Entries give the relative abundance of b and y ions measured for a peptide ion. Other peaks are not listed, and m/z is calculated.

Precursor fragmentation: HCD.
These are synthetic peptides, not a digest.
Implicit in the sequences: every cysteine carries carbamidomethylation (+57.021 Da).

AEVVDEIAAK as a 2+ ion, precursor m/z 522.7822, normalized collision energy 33
147.11 ... 119 = y1
201.09 ... 999 = b2
218.15 ... 127 = y2
289.19 ... 246 = y3
300.16 ... 192 = b3
373.21 ... 23 = y7(2+)
399.22 ... 12 = b4
422.74 ... 21 = y8(2+)
514.25 ... 26 = b5
531.31 ... 142 = y5
646.34 ... 591 = y6
745.41 ... 740 = y7
844.48 ... 579 = y8
973.52 ... 22 = y9

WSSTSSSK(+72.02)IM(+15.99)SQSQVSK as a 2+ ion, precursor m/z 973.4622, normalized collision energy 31
147.11 ... 83 = y1
234.14 ... 997 = y2
333.21 ... 310 = y3
361.15 ... 146 = b3
461.27 ... 76 = y4
462.21 ... 71 = b8(2+)
548.30 ... 999 = y5
549.23 ... 19 = b5
676.36 ... 79 = y6
723.29 ... 43 = b7
763.39 ... 646 = y7
910.43 ... 518 = y8
923.41 ... 58 = b8
1023.51 ... 400 = y9
1223.63 ... 252 = y10
1397.69 ... 115 = y12
1484.73 ... 116 = y13
1672.81 ... 50 = y15

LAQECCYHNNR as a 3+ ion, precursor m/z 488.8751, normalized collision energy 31
175.12 ... 999 = y1
185.13 ... 620 = b2
270.64 ... 181 = y4(2+)
289.16 ... 233 = y2
313.19 ... 20 = b3
403.20 ... 540 = y3
432.18 ... 291 = y6(2+)
442.23 ... 6 = b4
512.20 ... 573 = y7(2+)
540.26 ... 587 = y4
576.72 ... 456 = y8(2+)
640.75 ... 364 = y9(2+)
676.27 ... 776 = y10(2+)
703.33 ... 364 = y5
863.36 ... 205 = y6
1023.39 ... 309 = y7
1152.43 ... 185 = y8

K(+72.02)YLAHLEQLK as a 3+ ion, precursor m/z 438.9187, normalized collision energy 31
147.11 ... 703 = y1
260.20 ... 292 = y2
315.69 ... 18 = y5(2+)
343.19 ... 274 = b5(2+)
364.19 ... 258 = b2
384.22 ... 939 = y6(2+)
388.26 ... 85 = y3
399.73 ... 66 = b6(2+)
419.74 ... 681 = y7(2+)
464.25 ... 157 = b7(2+)
476.28 ... 882 = y8(2+)
477.27 ... 389 = b3
517.30 ... 380 = y4
528.28 ... 162 = b8(2+)
548.31 ... 185 = b4
557.82 ... 999 = y9(2+)
630.38 ... 611 = y5
685.37 ... 171 = b5
767.44 ... 259 = y6
798.45 ... 45 = b6
838.48 ... 408 = y7
927.49 ... 155 = b7
951.56 ... 19 = y8
1055.55 ... 99 = b8
1114.63 ... 4 = y9